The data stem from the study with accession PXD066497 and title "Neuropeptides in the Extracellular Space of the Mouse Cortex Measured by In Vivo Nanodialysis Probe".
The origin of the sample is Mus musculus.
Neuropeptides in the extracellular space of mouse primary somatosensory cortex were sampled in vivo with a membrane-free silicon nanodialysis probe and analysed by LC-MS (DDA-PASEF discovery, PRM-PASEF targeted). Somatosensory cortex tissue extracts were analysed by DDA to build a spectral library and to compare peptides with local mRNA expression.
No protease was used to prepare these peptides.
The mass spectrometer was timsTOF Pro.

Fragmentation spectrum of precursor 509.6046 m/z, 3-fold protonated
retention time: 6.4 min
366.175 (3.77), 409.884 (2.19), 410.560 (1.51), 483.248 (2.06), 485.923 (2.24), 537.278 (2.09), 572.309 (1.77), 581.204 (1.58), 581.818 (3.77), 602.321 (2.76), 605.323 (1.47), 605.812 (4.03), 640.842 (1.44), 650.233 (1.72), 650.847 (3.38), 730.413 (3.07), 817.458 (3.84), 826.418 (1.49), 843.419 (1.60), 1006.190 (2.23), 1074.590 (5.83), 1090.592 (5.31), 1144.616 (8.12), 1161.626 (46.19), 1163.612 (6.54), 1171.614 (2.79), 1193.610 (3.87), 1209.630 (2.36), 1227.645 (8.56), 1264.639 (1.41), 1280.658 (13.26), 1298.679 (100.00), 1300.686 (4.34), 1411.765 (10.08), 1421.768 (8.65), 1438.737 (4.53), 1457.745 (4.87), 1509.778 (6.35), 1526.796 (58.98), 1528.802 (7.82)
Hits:
1. DIHSTRSKERLNA 0.99
Modifications: none | Molecular formula: C62H107N23O22 | Share of listed intensity explained: 70% | Backbone bonds with an ion: 7 of 12 | Protein match: Neuronal membrane glycoprotein M6-a (Gpm6a, P35802) | Protein positions: 264-276 | Observed mass: 1525.792 Da
Peak annotations:
| m/z | ion |
|---|---|
| 366.18 | b3 |
| 572.31 | y10-H2O++ |
| 602.32 | y5 |
| 605.81 | b10++ |
| 640.84 | y11-H2O++ |
| 730.41 | y6 |
| 1074.59 | y9 |
| 1161.63 | y10 |
| 1280.66 | y11-H2O |
| 1298.68 | y11 |
| 1411.77 | y12 |
| 1526.80 | precursor |